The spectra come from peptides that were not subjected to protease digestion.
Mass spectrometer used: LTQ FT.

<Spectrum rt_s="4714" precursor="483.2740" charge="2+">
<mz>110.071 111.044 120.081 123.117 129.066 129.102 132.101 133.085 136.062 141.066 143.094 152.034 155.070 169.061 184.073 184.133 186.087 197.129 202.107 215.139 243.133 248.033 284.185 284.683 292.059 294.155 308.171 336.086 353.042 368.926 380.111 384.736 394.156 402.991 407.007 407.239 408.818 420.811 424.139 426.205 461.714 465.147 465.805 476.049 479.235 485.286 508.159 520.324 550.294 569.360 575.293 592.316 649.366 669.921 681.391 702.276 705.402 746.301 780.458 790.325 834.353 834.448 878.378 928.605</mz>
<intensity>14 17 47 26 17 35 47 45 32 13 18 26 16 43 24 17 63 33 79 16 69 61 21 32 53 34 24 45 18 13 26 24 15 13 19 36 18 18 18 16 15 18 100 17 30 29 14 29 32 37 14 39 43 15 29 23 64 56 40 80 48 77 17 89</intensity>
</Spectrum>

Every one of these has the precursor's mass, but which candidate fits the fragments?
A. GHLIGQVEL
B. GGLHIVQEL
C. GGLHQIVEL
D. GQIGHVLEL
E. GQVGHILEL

E. Number of matched b and y ions: 4 for A, 3 for B, 3 for C, 6 for D and 8 for E.

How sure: confident, 99%
Assigned peaks:
834.448,b8
243.133,y2-H2O
705.402,b7
186.087,b2
132.101,y1
169.061,b2-NH3
780.458,y7
592.316,b6
407.239,internal VGHI
294.155,internal VGH
479.235,b5
681.391,y6
308.171,internal GHI
110.071,imm H
575.293,b6-NH3